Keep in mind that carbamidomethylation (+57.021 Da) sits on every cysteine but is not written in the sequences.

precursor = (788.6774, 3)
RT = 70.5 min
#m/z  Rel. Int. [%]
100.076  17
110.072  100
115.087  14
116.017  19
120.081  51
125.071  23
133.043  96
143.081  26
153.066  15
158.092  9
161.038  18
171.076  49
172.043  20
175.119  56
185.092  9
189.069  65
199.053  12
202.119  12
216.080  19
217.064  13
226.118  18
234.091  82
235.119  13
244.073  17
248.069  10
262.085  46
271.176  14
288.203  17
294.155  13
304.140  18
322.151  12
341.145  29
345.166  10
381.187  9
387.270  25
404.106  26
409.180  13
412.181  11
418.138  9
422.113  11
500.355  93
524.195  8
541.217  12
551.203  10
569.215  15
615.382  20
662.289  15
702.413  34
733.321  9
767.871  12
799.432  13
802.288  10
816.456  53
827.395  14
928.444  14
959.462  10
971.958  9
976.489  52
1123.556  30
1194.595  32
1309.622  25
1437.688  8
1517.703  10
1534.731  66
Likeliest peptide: CTCSPSHPQDAFCNSDIVIR (near certain)
Calculated mass: 2363.0093 Da | Precursor mass error: +0.5 ppm | Bond coverage: 16 of 19 | Protein: Metalloproteinase inhibitor 3 (TIMP3, P35625) | Position in protein: 24-43 | Taxon: Homo sapiens | Stretches of unproven order: C1-T2, P5-H7
Ions assigned: {"imm. H": 110.07, "imm. F": 120.08, "a1": 133.04, "y1-NH3": 158.09, "y1": 175.12, "SP internal": 185.09, "PQ internal": 226.12, "a2": 234.09, "HP internal": 235.12, "b2-H2O": 244.07, "CS internal": 248.07, "b2": 262.09, "y2-NH3": 271.18, "y2": 288.20, "PSH-H2O internal": 304.14, "PSH internal": 322.15, "PQD internal": 341.15, "y3": 387.27, "b3-H2O": 404.11, "SPSH internal": 409.18, "PQDA internal": 412.18, "b3": 422.11, "y4": 500.36, "y5": 615.38, "PSHPQD internal": 662.29, "y6": 702.41, "y13^2+": 767.87, "y7-NH3": 799.43, "y7": 816.46, "y14-H2O^2+": 827.40, "y16^2+": 928.44, "y8-NH3": 959.46, "y17^2+": 971.96, "y8": 976.49, "y9": 1123.56, "y10": 1194.60, "y11": 1309.62, "y12": 1437.69, "y13-NH3": 1517.70, "y13": 1534.73}

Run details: Source species: Homo sapiens. Sample conditions: material: fibroblast cells; treatment: interleukin 1-beta; extract: nuclear protein fraction; method: data-dependent LC-MS/MS, Q Exactive, label-free. The technique used to fragment the peptides was HCD.